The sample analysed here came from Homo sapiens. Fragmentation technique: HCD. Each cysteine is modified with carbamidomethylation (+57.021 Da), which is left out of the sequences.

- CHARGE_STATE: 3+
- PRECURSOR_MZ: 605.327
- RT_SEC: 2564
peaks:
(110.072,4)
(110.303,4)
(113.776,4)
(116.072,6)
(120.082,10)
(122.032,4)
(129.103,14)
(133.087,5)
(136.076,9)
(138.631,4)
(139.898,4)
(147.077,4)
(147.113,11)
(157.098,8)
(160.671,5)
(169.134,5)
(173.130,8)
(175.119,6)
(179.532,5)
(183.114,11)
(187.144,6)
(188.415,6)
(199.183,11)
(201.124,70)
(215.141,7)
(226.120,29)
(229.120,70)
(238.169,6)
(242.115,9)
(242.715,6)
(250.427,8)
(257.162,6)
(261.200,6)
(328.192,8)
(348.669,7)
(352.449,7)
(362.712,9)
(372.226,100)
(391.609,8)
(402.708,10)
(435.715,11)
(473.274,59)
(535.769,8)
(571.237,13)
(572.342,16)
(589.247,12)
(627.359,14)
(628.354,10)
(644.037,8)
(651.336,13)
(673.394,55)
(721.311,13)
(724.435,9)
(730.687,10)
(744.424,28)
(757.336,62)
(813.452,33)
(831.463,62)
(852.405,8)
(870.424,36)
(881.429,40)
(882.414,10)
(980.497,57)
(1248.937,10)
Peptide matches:
1) SPTDSTPALLSATVTPQK, probability 99%
PTMs: none; Explained intensity: 58%; Backbone bonds with an ion: 10 of 17; Source protein: Regulator of cell cycle RGCC (RGCC, Q9H4X1); Residues: 97-114; Organism: Homo sapiens
Assigned peaks:
y1-H2O	129.103
y1	147.113
a2	157.098
internal LS-CO	173.130
internal LS-H2O	183.114
internal LS	201.124
internal PQ	226.120
y2-H2O	257.162
y6-H2O^2	328.192
y3	372.226
y4	473.274
b6-H2O	571.237
y5	572.342
b6	589.247
y6	673.394
y7	744.424
b8	757.336
y8-H2O	813.452
y8	831.463
b9-H2O	852.405
b9	870.424